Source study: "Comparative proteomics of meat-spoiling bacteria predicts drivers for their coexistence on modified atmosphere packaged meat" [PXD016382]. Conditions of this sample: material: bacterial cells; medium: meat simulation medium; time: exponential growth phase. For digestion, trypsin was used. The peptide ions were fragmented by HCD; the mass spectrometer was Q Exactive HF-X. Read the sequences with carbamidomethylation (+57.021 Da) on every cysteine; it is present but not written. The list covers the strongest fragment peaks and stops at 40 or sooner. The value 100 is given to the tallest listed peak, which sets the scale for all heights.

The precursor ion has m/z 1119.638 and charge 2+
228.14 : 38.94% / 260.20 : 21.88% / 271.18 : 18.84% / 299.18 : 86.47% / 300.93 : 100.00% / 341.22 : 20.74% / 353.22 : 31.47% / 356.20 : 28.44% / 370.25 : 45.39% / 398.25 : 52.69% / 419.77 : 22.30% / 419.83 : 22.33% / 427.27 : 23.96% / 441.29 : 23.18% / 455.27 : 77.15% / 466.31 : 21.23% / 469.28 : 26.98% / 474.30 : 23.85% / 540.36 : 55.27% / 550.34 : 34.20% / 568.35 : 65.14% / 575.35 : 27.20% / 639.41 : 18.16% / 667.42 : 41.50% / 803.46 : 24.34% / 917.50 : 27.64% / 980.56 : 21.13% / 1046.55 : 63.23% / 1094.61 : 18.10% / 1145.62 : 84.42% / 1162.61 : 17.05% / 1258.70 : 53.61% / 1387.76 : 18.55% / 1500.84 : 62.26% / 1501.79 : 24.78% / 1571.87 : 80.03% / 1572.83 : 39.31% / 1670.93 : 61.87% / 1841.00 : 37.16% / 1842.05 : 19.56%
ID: GGLAVGIVANQIVENDITDVLK
P(correct): 99%
Also possible: none in contention
Calculated mass: 2237.2267 Da | Cleavages seen: 15 of 21 | Source protein: ATP-dependent 6-phosphofructokinase (pfkA, A0A1D2KC71) | Protein positions: 280-301 | Precursor neutral mass: 2237.261 Da | Residues the ladder does not order: G1-L3, N10-Q11, D16-I17, D19-V20, L21-K22
Interpreted peaks:
228.14 → b3
260.20 → y2
271.18 → a4
299.18 → b4
341.22 → int(QIV)
356.20 → int(NQI)
370.25 → a5
398.25 → b5
427.27 → a6
455.27 → b6
474.30 → y4
540.36 → a7
550.34 → b7-H2O
568.35 → b7
575.35 → y5
667.42 → b8
803.46 → y7
917.50 → y8
980.56 → b11
1046.55 → y9
1145.62 → y10
1258.70 → y11
1500.84 → y13
1571.87 → y14
1670.93 → y15
1841.00 → y17